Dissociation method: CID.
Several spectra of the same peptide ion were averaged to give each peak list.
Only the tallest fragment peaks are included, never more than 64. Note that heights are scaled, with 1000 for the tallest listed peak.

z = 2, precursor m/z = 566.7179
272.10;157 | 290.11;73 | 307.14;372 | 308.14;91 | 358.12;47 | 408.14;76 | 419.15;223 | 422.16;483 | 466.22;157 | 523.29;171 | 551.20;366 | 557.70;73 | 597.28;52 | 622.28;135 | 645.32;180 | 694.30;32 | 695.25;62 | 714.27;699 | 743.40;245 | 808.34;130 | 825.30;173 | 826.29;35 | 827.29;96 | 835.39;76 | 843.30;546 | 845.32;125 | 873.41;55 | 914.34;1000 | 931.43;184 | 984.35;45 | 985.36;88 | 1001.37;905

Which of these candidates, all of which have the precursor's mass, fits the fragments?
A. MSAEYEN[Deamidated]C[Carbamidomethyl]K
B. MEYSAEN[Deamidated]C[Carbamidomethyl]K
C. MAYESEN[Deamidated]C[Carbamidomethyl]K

MSAEYEN[Deamidated]C[Carbamidomethyl]K, choice A. Tally of matched b and y ions: 10 for A, 5 for B and 5 for C.

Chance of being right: 0.99
Marked peaks:
- b3-H2O, 272.10
- b3, 290.11
- y2, 307.14
- y2+i, 308.14
- int(YEN[Deamidated]), 408.14
- b4, 419.15
- y3, 422.16
- y4, 551.20
- parent-H2O^2, 557.70
- y5, 714.27
- y6-H2O, 825.30
- b7, 826.29
- y6, 843.30
- y7, 914.34
- y8-NH3, 984.35
- y8, 1001.37